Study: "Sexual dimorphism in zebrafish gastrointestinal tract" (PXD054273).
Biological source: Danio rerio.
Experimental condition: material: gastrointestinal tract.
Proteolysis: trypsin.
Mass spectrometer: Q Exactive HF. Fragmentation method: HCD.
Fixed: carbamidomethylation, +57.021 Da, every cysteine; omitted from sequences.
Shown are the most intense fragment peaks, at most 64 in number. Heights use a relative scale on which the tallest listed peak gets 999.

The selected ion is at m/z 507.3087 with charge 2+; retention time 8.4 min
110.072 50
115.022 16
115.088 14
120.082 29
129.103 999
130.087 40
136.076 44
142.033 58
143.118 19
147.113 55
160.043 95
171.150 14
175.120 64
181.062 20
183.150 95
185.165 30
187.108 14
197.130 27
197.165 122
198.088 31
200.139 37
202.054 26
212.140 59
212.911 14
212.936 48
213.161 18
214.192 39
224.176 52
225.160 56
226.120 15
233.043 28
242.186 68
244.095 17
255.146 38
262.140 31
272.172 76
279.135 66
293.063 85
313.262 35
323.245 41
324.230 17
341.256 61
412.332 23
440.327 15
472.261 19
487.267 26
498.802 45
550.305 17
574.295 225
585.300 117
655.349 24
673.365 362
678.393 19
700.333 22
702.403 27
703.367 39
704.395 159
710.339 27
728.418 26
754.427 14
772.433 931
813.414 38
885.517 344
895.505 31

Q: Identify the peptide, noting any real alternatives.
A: KIVVSNTPR
Posterior probability: 99%

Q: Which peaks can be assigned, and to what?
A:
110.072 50 ?
115.022 16 ?
115.088 14 ?
120.082 29 ?
129.103 999 ?
130.087 40 ?
136.076 44 ?
142.033 58 ?
143.118 19 ?
147.113 55 ?
160.043 95 ?
171.150 14 ?
175.120 64 y1+
181.062 20 ?
183.150 95 ?
185.165 30 int(IV-CO)
187.108 14 int(VS)
197.130 27 ?
197.165 122 ?
198.088 31 ?
200.139 37 ?
202.054 26 ?
212.140 59 ?
212.911 14 ?
212.936 48 ?
213.161 18 int(IV)
214.192 39 a2+
224.176 52 b2-H2O+
225.160 56 b2-NH3+
226.120 15 ?
233.043 28 ?
242.186 68 b2+
244.095 17 ?
255.146 38 y2-NH3+
262.140 31 ?
272.172 76 y2+
279.135 66 y5-NH3++
293.063 85 ?
313.262 35 a3+
323.245 41 b3-H2O+
324.230 17 b3-NH3+
341.256 61 b3+
412.332 23 a4+
440.327 15 b4+
472.261 19 ?
487.267 26 y4+
498.802 45 precursor-NH3++
550.305 17 ?
574.295 225 y5+
585.300 117 ?
655.349 24 y6-H2O+
673.365 362 y6+
678.393 19 ?
700.333 22 ?
702.403 27 ?
703.367 39 ?
704.395 159 ?
710.339 27 ?
728.418 26 ?
754.427 14 y7-H2O+
772.433 931 y7+
813.414 38 ?
885.517 344 y8+
895.505 31 ?

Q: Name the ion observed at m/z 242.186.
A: It is b2+ at m/z 242.186: the first 2 residues (KI), charge 1+.

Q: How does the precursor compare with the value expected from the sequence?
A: Calculated m/z: 507.3087; error: -0.1 ppm.

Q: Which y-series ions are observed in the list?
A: y1, y2, y4, y5, y6, y7 and y8.